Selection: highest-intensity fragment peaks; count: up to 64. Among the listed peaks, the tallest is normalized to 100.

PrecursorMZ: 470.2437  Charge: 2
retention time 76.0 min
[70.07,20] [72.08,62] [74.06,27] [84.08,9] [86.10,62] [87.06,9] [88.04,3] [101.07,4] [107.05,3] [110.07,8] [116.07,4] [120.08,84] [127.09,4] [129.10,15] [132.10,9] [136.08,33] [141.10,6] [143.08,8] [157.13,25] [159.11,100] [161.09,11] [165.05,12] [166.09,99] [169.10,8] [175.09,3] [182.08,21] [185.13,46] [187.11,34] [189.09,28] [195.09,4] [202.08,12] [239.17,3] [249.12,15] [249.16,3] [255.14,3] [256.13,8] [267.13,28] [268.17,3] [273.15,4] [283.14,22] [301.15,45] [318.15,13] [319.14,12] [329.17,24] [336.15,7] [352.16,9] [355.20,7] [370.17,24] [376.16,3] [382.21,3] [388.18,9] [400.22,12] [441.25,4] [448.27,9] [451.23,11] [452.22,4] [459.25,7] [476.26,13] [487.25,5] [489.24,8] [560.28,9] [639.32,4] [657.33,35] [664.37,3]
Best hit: SVNSVVSTF
Confidence: 0.99
Calculated monoisotopic mass: 938.4709 Da
Error: +2.1 ppm
Share of listed intensity explained: 57%
Bonds covered: 6 of 8
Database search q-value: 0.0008
Protein: WD repeat-containing protein 1 (WDR1, O75083)
Neutral mass: 938.473 Da
Order not fixed by the main ion series: S1-V2, V6-S7
Fragment matches: 72.08 = imm V, 74.06 = imm T, 87.06 = imm N, 120.08 = imm F, 159.11 = a2, 161.09 = ST-CO internal, 166.09 = y1, 169.10 = b2-H2O, 187.11 = b2, 189.09 = ST internal, 202.08 = NS internal, 249.12 = y2-H2O, 267.13 = y2, 273.15 = a3, 283.14 = b3-H2O, 301.15 = b3, 336.15 = y3-H2O, 370.17 = b4-H2O, 388.18 = b4, 400.22 = VNSV internal, 459.25 = a5, 487.25 = b5

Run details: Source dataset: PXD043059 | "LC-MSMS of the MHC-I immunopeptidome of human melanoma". Source species: Homo sapiens. Digestion enzyme: none used. Spectra from orbitrap.